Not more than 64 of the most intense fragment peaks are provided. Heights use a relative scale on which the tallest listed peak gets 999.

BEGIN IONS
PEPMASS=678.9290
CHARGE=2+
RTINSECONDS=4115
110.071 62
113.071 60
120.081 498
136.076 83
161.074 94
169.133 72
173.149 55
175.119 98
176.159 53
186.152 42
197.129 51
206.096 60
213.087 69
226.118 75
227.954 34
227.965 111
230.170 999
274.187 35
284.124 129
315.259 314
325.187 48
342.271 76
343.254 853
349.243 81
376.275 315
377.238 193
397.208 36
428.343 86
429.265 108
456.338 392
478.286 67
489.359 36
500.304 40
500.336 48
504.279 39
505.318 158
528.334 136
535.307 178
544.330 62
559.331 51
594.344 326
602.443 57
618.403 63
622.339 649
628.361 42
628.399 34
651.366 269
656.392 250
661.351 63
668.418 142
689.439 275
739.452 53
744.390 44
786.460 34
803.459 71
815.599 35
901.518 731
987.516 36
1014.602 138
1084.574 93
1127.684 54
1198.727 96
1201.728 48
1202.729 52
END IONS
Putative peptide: (+229.16)-IIPDAIEK(+229.16), probability 99%
Modifications: a TMT 6/10/11-plex tag on the N-terminus and a TMT 6/10/11-plex tag on K8
Elemental formula: C57[13C]8H111N11[15N]2O17
Precursor error: +0.3 ppm
Matched intensity: 49%
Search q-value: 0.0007
Residues whose order the peaks leave open: P3-D4
Annotated peaks:
230.170 → tag ion
284.124 → PDA internal
315.259 → a1
343.254 → b1
376.275 → y1
397.208 → IPDA internal
428.343 → a2
456.338 → b2
505.318 → y2
618.403 → y3
668.418 → b4
689.439 → y4
739.452 → b5
786.460 → y5-H2O
901.518 → y6
1014.602 → y7

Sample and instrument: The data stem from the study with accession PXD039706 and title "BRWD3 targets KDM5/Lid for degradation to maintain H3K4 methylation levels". Origin (species): Drosophila melanogaster. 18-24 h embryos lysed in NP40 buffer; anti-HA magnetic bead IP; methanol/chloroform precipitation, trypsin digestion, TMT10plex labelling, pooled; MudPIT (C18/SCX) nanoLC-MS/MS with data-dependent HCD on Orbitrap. The sample: material: embryos; time: 18-24 h after egg laying; extract: anti-HA immunoprecipitation; mixed conditions: BRWD3-HA IP and Oregon-R control IP, 3 replicates each. Enzyme: trypsin. Run on Orbitrap Fusion, fragmented with HCD.